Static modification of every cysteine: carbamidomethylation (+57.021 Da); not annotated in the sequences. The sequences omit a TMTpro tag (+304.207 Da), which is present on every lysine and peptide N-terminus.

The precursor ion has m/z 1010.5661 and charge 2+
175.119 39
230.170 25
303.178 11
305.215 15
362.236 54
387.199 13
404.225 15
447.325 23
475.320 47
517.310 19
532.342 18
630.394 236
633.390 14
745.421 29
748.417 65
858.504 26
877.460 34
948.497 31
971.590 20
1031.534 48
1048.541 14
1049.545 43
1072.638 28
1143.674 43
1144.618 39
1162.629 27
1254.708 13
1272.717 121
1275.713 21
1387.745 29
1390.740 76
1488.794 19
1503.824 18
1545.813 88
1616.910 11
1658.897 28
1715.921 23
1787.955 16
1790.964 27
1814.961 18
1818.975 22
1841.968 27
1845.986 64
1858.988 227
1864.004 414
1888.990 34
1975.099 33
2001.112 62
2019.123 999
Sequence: GIGTDEATIIDIITQR
Probability: 0.99
Mods: only the fixed ones | Chemical formula: C81[13C]7H151N21[15N]2O30 | Monoisotopic mass: 2019.1173 Da | Precursor error: +0.2 ppm | Intensity explained: 40% | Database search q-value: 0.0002
Peak assignments: {"y5": 630.39, "y11": 1272.72, "y14": 1545.81, "b11": 1390.74, "b5": 748.42, "b1": 362.24, "b8-H2O": 1031.53, "b2": 475.32, "y10": 1143.67, "b8": 1049.55, "b9-H2O": 1144.62, "y1": 175.12, "b6": 877.46, "b7": 948.50, "y12": 1387.75, "y6": 745.42, "y9": 1072.64, "y15": 1658.90, "b9": 1162.63, "y7": 858.50, "a2": 447.33, "b10": 1275.71, "y8": 971.59, "y13": 1488.79, "y4": 517.31, "b12": 1503.82, "b3": 532.34, "cleaved tag": 305.22, "y3": 404.23, "b4": 633.39, "y11-H2O": 1254.71, "y3-NH3": 387.20, "b13": 1616.91, "y2": 303.18}

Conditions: The sample under study is from Rattus norvegicus. Experimental condition: material: hippocampus; time: young adult (8 weeks old at start); tmt mix: ethanol gavage and water gavage rats; fraction: 2. Proteolytic enzyme: trypsin. The instrument used was Q Exactive HF.